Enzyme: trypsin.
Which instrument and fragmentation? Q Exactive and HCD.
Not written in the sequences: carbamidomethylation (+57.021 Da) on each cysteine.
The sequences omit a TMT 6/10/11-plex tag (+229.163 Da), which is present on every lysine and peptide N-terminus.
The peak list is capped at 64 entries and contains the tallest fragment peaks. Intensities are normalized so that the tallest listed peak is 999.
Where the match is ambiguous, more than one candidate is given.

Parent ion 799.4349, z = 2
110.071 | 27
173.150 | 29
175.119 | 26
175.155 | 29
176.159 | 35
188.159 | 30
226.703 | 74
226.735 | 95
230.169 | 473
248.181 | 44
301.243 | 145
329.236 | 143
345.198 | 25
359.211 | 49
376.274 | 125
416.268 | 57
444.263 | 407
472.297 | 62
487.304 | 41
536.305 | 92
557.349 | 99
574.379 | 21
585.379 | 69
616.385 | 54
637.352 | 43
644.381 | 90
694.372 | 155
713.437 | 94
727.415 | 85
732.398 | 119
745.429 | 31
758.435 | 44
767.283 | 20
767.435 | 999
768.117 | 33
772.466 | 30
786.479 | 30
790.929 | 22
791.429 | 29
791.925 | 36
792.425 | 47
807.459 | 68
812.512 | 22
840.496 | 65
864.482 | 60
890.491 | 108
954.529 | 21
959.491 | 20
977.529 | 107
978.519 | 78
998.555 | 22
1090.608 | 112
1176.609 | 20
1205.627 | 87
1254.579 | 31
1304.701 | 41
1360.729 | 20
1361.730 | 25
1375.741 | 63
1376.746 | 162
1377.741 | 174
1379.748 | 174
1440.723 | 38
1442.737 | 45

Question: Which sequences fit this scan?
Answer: VDLSM[Oxidation]LGTCK (very strong, 99%)

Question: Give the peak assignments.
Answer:
ion	m/z
precursor-CH4SO²⁺	767.435
tag ion	230.169
b2	444.263
y4	694.372
a1	301.243
b1	329.236
y1	376.274
y8-CH4SO	1090.608
y6-CH4SO	890.491
y7-CH4SO	977.529
b3	557.349
y2	536.305
b4	644.381
y9-CH4SO	1205.627
b5-CH4SO	727.415
y7-CH4SO M+1	978.519
y5	807.459
b6-CH4SO	840.496
a2	416.268
a4	616.385
precursor-NH3²⁺ M+3	792.425
y3	637.352
precursor-NH3²⁺ M+2	791.925
precursor-NH3²⁺ M+1	791.429
precursor-NH3²⁺	790.929

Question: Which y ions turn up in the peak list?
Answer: y1, y2, y3, y4 and y5.

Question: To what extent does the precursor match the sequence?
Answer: m/z calculated: 799.4383. Resulting error: -4.3 ppm.

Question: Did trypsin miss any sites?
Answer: The peptide contains none.

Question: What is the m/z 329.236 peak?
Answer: The ion observed at m/z 329.236 is b1. It represents the first residue (V), charge 1+.